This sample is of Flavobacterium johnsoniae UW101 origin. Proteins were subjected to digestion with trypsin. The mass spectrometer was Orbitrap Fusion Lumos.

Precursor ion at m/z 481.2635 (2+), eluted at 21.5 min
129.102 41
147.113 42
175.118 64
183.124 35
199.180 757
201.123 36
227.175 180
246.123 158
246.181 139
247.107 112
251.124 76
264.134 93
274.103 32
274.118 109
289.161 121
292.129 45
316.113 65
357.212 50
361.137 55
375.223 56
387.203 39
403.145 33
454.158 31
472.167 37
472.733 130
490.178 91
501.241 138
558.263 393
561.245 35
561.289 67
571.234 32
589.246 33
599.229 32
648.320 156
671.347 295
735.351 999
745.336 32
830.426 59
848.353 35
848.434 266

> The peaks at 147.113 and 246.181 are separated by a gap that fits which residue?
That is a gap of 99.068, so it matches valine (V) (residue mass 99.068).

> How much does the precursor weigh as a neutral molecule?
In daltons, 960.512, from (m/z − 1.00728) × 2.

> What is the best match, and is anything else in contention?
ILSSGEEVK - very high, 99%

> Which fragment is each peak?
129.10: y1-H2O
147.11: y1
199.18: a2
201.12: internal LS
227.18: b2
246.18: y2
274.10: internal SGE
316.11: internal GEE
357.21: y3-H2O
361.14: internal SSGE
375.22: y3
403.15: internal SGEE
561.29: y5
648.32: y6
735.35: y7
830.43: y8-H2O
848.43: y8

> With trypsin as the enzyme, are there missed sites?
Missed cleavages: none.

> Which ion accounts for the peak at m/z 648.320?
What appears at m/z 648.320 is y6, namely the last 6 residues (SGEEVK), charge 1+.

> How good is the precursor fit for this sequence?
Since the calculated m/z is 481.2637, the error works out to -0.3 ppm.

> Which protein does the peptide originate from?
VWFA domain-containing protein (Fjoh_2058, A5FI82), residues 1039 to 1047.